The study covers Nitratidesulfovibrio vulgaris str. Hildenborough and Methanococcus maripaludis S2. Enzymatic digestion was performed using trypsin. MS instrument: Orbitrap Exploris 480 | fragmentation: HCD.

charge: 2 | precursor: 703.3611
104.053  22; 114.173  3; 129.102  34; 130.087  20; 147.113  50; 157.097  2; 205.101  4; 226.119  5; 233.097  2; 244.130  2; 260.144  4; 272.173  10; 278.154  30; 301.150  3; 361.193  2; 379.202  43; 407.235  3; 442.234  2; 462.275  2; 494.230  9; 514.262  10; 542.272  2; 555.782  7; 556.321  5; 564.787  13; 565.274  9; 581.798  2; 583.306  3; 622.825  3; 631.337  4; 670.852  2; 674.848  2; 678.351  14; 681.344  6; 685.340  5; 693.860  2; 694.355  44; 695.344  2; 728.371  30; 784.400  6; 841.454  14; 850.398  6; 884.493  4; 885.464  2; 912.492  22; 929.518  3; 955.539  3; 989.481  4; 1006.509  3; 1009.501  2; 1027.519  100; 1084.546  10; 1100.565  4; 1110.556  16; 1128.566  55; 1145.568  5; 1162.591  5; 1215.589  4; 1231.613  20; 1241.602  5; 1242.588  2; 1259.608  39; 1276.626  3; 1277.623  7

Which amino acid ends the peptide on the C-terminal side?
Lysine (K)

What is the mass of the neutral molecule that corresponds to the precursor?
Computed: 1404.708 Da. Method: (m/z − 1.00728) × 2.

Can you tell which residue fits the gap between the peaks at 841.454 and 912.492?
Measured gap 71.038 versus residue mass 71.037: a match to alanine (A).

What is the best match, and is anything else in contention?
GSVGVRGDIADTMK [near certain]

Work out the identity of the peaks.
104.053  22 [immonium M]; 114.173  3 [none]; 129.102  34 [y1-H2O]; 130.087  20 [y1-NH3]; 147.113  50 [y1]; 157.097  2 [internal-VG]; 205.101  4 [internal-TM-CO]; 226.119  5 [b3-H2O]; 233.097  2 [internal-TM]; 244.130  2 [b3]; 260.144  4 [y2-H2O]; 272.173  10 [none]; 278.154  30 [y2]; 301.150  3 [b4]; 361.193  2 [y3-H2O]; 379.202  43 [y3]; 407.235  3 [none]; 442.234  2 [none]; 462.275  2 [none]; 494.230  9 [y4]; 514.262  10 [b11++]; 542.272  2 [none]; 555.782  7 [b12-H2O++]; 556.321  5 [b6]; 564.787  13 [b12++]; 565.274  9 [none]; 581.798  2 [y11++]; 583.306  3 [none]; 622.825  3 [y12-NH3++]; 631.337  4 [y12++]; 670.852  2 [none]; 674.848  2 [y13++]; 678.351  14 [y6]; 681.344  6 [none]; 685.340  5 [none]; 693.860  2 [none]; 694.355  44 [parent-H2O++]; 695.344  2 [none]; 728.371  30 [b8]; 784.400  6 [none]; 841.454  14 [b9]; 850.398  6 [y8]; 884.493  4 [a10]; 885.464  2 [none]; 912.492  22 [b10]; 929.518  3 [none]; 955.539  3 [none]; 989.481  4 [y9-NH3]; 1006.509  3 [y9]; 1009.501  2 [b11-H2O]; 1027.519  100 [b11]; 1084.546  10 [none]; 1100.565  4 [a12]; 1110.556  16 [b12-H2O]; 1128.566  55 [b12]; 1145.568  5 [y11-NH3]; 1162.591  5 [y11]; 1215.589  4 [none]; 1231.613  20 [a13]; 1241.602  5 [b13-H2O]; 1242.588  2 [b13-NH3]; 1259.608  39 [b13]; 1276.626  3 [none]; 1277.623  7 [none]

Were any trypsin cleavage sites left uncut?
1, C-terminal to R6.

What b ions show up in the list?
b3, b4, b6, b8, b9, b10, b11, b12 and b13.